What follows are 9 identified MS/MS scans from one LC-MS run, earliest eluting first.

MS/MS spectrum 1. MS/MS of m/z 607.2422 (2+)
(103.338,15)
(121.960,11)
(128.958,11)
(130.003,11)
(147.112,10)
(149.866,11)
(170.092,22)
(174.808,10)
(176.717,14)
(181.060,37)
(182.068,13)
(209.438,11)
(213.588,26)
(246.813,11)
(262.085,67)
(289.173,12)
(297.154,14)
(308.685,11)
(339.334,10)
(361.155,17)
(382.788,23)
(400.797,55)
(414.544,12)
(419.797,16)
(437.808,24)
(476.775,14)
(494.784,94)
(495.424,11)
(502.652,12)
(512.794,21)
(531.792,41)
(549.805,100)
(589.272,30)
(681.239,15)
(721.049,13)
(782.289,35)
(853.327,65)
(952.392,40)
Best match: NM(ox)VATEC(cam)GC(cam)R (fairly high)
Elemental formula: C44H76N16O18S3
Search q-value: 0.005
Observed mass: 1212.470 Da
Residues the ladder does not order: N1-M2, E6-R10
Fragment assignments:
b2	262.09
b3-CH4SO	297.15
b3	361.16
y5	681.24
y6	782.29
y7	853.33
y8	952.39

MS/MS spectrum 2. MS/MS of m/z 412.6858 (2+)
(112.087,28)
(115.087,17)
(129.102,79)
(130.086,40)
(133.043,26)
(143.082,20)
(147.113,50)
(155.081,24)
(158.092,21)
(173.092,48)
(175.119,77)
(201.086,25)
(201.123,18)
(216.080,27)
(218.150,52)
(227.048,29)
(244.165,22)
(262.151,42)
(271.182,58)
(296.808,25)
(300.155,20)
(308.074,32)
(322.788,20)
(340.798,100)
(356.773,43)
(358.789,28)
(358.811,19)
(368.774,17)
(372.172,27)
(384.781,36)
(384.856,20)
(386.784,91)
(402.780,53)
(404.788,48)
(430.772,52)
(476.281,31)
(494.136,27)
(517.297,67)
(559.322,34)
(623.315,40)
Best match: C(cam)M(ox)ADIAK (high)
Elemental formula: C32H57N9O12S2
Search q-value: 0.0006
Observed mass: 823.357 Da
Residues the ladder does not order: C1-M2, A3-D4
Fragment assignments:
y1-H2O	129.10
y1-NH3	130.09
a1	133.04
y1	147.11
y2-NH3	201.12
y2	218.15
ADI internal	300.16
b2	308.07
b4	494.14
y5	517.30

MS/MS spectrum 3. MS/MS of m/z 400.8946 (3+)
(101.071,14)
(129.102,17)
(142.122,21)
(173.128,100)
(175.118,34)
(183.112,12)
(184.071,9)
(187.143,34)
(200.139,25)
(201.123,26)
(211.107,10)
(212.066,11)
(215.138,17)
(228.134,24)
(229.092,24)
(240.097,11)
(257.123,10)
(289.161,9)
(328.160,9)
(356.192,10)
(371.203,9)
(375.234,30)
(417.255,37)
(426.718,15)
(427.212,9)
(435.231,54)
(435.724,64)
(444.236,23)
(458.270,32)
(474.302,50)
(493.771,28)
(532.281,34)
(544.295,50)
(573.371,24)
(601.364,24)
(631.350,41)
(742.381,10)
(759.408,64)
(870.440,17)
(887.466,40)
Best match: ITVQQVDKNR (high)
Elemental formula: C50H89N17O17
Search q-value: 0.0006
Observed mass: 1199.662 Da
Residues the ladder does not order: none
Fragment assignments:
immonium Q	101.07
TV-CO internal	173.13
y1	175.12
TV-H2O internal	183.11
a2	187.14
VQ-CO internal	200.14
TV internal	201.12
b2	215.14
VQ internal	228.13
QQ internal	257.12
y2	289.16
VQQ internal	356.19
y6-H2O 2+	371.20
y3	417.26
y7-H2O 2+	435.23
y7-NH3 2+	435.72
y7 2+	444.24
y8 2+	493.77
y4	532.28
y9 2+	544.30
y5	631.35
y6-NH3	742.38
y6	759.41
y7-NH3	870.44
y7	887.47

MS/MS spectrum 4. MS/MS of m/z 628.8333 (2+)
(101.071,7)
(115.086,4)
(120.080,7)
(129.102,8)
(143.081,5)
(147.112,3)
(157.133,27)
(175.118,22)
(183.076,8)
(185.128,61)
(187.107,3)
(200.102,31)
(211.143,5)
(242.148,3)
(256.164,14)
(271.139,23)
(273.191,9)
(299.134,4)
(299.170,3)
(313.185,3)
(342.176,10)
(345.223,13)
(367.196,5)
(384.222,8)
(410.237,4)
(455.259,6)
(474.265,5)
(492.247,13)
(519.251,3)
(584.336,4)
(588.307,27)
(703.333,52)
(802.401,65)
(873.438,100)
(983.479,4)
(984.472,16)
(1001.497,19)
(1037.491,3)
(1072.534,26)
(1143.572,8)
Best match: LAAQAVDNEGIR (high)
Elemental formula: C52H89N17O19
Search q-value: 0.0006
Observed mass: 1255.652 Da
Residues the ladder does not order: G10-I11
Fragment assignments:
immonium Q	101.07
AA-CO internal	115.09
AA internal	143.08
a2	157.13
y1	175.12
b2	185.13
AQ internal	200.10
b3	256.16
AAQ internal	271.14
QAV internal	299.17
AAQA internal	342.18
y3	345.22
b4-NH3	367.20
b4	384.22
b5	455.26
y4	474.27
y9-H2O 2+	492.25
y5	588.31
y6	703.33
y7	802.40
y8	873.44
y9-H2O	983.48
y9-NH3	984.47
y9	1001.50
y10	1072.53
y11	1143.57

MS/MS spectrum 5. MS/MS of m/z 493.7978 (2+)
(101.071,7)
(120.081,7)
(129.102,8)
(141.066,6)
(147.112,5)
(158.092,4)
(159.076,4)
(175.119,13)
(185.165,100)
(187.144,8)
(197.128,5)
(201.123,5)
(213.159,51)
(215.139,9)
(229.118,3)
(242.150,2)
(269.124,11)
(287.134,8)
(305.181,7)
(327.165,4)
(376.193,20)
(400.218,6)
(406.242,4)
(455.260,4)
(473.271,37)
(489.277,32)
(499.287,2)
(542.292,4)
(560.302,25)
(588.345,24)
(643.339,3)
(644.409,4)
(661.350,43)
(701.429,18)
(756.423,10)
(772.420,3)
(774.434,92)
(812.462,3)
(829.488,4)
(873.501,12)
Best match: IVLTSPAGTK (high)
Elemental formula: C44H79N11O14
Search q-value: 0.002
Observed mass: 985.581 Da
Residues the ladder does not order: P6-A7, G8-T9
Fragment assignments:
y1-H2O	129.10
GT-H2O internal	141.07
y1	147.11
GT internal	159.08
a2	185.17
LT-CO internal	187.14
LT-H2O internal	197.13
b2	213.16
LT internal	215.14
y3	305.18
PAGT internal	327.17
y5-H2O	455.26
y5	473.27
y6-H2O	542.29
y6	560.30
y7-H2O	643.34
y7	661.35
y8-H2O	756.42
y8	774.43
y9	873.50

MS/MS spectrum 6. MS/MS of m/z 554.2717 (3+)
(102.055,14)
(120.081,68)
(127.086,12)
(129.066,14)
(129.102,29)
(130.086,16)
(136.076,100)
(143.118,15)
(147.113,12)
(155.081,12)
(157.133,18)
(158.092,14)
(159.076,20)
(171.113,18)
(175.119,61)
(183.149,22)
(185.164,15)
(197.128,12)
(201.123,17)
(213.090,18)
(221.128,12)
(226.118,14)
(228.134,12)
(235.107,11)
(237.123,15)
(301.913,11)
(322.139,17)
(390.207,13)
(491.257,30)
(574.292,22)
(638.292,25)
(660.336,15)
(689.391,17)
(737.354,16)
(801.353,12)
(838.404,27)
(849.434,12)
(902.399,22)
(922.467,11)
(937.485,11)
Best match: TGYAGPIVTYM(ox)TSQR (high)
Elemental formula: C72H113N19O24S
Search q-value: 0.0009
Observed mass: 1659.793 Da
Residues the ladder does not order: T1-G2, A4-I7, S13-Q14
Fragment assignments:
GP-CO internal	127.09
AG internal	129.07
immonium Y	136.08
GP internal	155.08
y1-NH3	158.09
b2	159.08
y1	175.12
VT internal	201.12
AGP internal	226.12
YA internal	235.11
b3	322.14
y3	390.21
y4	491.26
y5-CH4SO	574.29
y5	638.29
b7	660.34
y6-CH4SO	737.35
y6	801.35
y7-CH4SO	838.40
y7	902.40

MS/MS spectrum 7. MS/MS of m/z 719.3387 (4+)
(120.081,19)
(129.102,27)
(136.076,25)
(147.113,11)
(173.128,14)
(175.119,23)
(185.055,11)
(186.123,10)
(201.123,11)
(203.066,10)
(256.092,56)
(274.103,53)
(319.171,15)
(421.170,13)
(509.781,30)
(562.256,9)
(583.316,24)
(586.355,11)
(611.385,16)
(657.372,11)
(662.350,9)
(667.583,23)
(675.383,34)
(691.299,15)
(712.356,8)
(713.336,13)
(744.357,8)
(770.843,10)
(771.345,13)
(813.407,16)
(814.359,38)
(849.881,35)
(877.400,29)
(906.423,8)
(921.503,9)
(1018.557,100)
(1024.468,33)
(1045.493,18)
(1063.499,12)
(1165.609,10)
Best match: DSQGKPVTYSIASDTDGKFSVEQDSGR (high)
Elemental formula: C120H188N34O48
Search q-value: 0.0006
Observed mass: 2873.326 Da
Residues the ladder does not order: D1-S2, Q3-V7, Y9-S10, T15-K18, S20-V21, Q23-D24, S25-G26
Fragment assignments:
immonium F	120.08
immonium Y	136.08
VT-CO internal	173.13
y1	175.12
b2-H2O	185.06
GK internal	186.12
VT internal	201.12
b2	203.07
ASD-H2O internal	256.09
ASD internal	274.10
y3	319.17
y5	562.26
y6	691.30
b7	712.36
y13 2+	713.34
y14 2+	770.84
y14 2+ iso1	771.35
b8	813.41
y15 2+	814.36
y16 2+	849.88
y8	877.40
y17 2+	906.42
y9	1024.47
b10-H2O	1045.49
b10	1063.50

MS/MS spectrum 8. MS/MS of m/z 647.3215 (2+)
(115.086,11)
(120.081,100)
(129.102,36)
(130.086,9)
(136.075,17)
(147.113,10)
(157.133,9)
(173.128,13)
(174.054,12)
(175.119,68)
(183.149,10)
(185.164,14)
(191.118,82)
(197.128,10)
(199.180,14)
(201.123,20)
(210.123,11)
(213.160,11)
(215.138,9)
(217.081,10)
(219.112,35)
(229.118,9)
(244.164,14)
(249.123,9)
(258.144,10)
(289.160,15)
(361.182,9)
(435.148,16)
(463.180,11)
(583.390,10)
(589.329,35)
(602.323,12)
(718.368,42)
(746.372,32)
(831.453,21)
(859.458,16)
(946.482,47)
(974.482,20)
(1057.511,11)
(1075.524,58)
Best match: AFEDLESEVVR (high)
Elemental formula: C56H88N14O21
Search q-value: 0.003
Observed mass: 1292.628 Da
Residues the ladder does not order: A1-F2, S7-V10
Fragment assignments:
immonium F	120.08
y1	175.12
a2	191.12
DL-CO internal	201.12
ES internal	217.08
b2	219.11
DL internal	229.12
b4	463.18
y5	589.33
y6	718.37
y7	831.45
y8	946.48
y9-H2O	1057.51
y9	1075.52

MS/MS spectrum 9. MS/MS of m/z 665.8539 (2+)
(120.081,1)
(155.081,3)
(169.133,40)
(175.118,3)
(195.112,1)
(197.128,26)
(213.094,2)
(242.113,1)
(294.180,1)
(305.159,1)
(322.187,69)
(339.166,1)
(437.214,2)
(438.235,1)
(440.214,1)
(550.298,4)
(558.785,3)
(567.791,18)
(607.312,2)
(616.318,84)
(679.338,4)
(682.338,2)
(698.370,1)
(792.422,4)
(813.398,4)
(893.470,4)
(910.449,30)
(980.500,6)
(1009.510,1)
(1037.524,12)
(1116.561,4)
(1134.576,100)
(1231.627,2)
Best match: VPPGSTLELDFR (high)
Elemental formula: C60H95N15O19
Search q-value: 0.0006
Observed mass: 1329.693 Da
Residues the ladder does not order: none
Fragment assignments:
immonium F	120.08
PG internal	155.08
a2	169.13
y1	175.12
PP internal	195.11
b2	197.13
PGS internal	242.11
b3	294.18
y2-NH3	305.16
y2	322.19
PPGS internal	339.17
y3	437.21
b5	438.24
PPGST internal	440.21
y4	550.30
y10-H2O 2+	558.79
y10 2+	567.79
y11-H2O 2+	607.31
y11 2+	616.32
y5	679.34
y6	792.42
y7	893.47
y8	980.50
b10	1009.51
y9	1037.52
y10-H2O	1116.56
y10	1134.58
y11	1231.63

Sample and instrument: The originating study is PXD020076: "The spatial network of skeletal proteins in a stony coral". Sample species: Stylophora pistillata. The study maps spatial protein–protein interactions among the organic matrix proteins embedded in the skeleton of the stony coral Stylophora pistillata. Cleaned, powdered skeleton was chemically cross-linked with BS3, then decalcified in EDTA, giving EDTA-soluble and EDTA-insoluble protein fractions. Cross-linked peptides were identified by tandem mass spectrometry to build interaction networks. Bleached skeletal powder cross-linked with BS3 (5 or 10 mM), decalcified in 0.5 M EDTA into soluble and insoluble fractions, SDS-PAGE stacked, in-gel trypsin digestion; C18 reversed-phase LC-MS/MS on Q Exactive HF, cross-link search. Experimental condition: material: skeleton (cleaned skeletal powder); treatment: BS3 cross-linking; extract: EDTA-insoluble skeletal organic matrix. Proteolytic enzyme: trypsin. The data come from Q Exactive HF.